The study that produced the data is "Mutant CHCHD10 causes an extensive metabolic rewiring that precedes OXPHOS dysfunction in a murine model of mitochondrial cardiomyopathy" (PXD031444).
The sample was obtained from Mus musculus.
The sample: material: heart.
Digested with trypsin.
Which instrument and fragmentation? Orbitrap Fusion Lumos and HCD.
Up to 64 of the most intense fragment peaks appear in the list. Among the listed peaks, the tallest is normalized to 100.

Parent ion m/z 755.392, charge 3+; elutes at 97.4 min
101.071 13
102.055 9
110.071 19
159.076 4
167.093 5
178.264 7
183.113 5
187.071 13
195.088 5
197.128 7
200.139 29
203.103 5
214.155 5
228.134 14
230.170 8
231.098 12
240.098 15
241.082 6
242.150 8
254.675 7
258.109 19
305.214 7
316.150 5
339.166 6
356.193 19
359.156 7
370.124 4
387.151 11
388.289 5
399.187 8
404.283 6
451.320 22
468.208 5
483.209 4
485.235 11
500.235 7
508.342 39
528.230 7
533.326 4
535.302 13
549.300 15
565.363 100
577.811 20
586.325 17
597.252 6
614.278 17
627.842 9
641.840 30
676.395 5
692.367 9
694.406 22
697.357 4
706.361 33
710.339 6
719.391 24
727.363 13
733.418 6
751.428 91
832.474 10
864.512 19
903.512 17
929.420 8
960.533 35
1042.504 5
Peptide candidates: {"NLQEEISDLTEQLGEGGK[TMTpro]": "secure, 99%"}
PTMs: a TMTpro tag on K18 | Formula: C89[13C]7H159N23[15N]2O37 | Calculated mass: 2263.1504 Da | Intensity explained: 64% | Backbone bonds with an ion: 13 of 17 | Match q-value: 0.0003 | Source protein: Myosin-6 (Myh6, Q02566) | Location: 1506-1523 | Species: Mus musculus
Peak assignments: y1 at 451.320 | y2 at 508.342 | y2(2+) at 254.675 | y3 at 565.363 | y4 at 694.406 | y5 at 751.428 | y6 at 864.512 | b2 at 228.134 | b3 at 356.193 | b4 at 485.235 | b5 at 614.278 | b6 at 727.363 | b8 at 929.420 | b9 at 1042.504 | y4-H2O at 676.395 | y5-H2O at 733.418 | b3-NH3 at 339.166 | b4-NH3 at 468.208 | b5-NH3 at 597.252 | b6-NH3 at 710.339 | a2 at 200.139 | internal-GE-CO at 159.076 | internal-GE at 187.071 | internal-TE-CO at 203.103 | internal-LQ-CO at 214.155 | internal-TE at 231.098 | internal-QE-H2O at 240.098 | internal-LQ at 242.150 | internal-QE at 258.109 | internal-ISD at 316.150 | internal-TEQ at 359.156 | internal-QEE at 387.151 | internal-LQEE at 500.235 | Q immonium at 101.071 | E immonium at 102.055 | intact tag at 305.214